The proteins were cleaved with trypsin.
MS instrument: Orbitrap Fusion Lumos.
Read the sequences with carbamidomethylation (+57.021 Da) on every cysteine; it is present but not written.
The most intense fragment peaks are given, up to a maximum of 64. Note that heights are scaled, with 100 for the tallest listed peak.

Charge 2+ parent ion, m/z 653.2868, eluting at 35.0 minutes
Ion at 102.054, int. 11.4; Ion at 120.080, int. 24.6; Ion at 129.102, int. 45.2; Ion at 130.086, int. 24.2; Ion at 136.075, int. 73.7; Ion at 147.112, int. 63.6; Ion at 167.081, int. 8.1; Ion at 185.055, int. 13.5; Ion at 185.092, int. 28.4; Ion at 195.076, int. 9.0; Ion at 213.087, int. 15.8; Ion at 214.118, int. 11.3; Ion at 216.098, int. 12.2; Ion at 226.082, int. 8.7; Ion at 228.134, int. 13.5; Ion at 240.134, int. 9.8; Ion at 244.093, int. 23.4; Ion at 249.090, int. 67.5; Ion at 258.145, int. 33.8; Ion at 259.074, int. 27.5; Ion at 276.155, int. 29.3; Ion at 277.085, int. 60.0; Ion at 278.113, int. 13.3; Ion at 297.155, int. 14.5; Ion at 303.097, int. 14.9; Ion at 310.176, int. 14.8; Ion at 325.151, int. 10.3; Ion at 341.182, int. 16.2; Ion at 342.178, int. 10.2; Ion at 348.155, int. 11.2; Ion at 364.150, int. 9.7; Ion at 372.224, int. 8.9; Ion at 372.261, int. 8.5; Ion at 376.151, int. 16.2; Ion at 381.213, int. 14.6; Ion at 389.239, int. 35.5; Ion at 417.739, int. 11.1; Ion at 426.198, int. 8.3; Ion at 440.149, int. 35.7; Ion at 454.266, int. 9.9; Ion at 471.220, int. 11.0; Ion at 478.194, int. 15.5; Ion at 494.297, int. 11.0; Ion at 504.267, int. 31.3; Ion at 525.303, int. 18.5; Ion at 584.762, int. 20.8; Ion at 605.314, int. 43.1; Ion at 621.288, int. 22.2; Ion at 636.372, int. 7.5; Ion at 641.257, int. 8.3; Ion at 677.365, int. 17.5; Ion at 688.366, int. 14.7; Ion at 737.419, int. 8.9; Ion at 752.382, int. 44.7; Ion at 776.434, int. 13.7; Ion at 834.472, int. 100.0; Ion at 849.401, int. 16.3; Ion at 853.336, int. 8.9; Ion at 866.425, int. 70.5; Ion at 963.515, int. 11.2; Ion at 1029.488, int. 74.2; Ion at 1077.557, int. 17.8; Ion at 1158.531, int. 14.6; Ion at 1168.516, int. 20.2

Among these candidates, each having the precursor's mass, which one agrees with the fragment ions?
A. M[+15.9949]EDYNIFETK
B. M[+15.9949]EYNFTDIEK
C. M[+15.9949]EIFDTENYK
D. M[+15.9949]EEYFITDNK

Candidate B.

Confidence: secure, 99%
Annotated peaks:
  102.05 immonium E
  120.08 immonium F
  129.10 y1-H2O
  130.09 y1-NH3
  136.08 immonium Y
  147.11 y1
  213.09 b2-CH4SO
  249.09 a2
  258.15 y2-H2O
  259.07 b2-H2O
  276.16 y2
  277.09 b2
  278.11 int(YN)
  364.15 int(FTD)
  376.15 b3-CH4SO
  389.24 y3
  440.15 b3
  478.19 int(NFTD)
  504.27 y4
  605.31 y5
  621.29 precursor-CH4SO 2+
  752.38 y6
  849.40 y7-NH3
  853.34 b7-CH4SO
  866.43 y7
  1029.49 y8
  1158.53 y9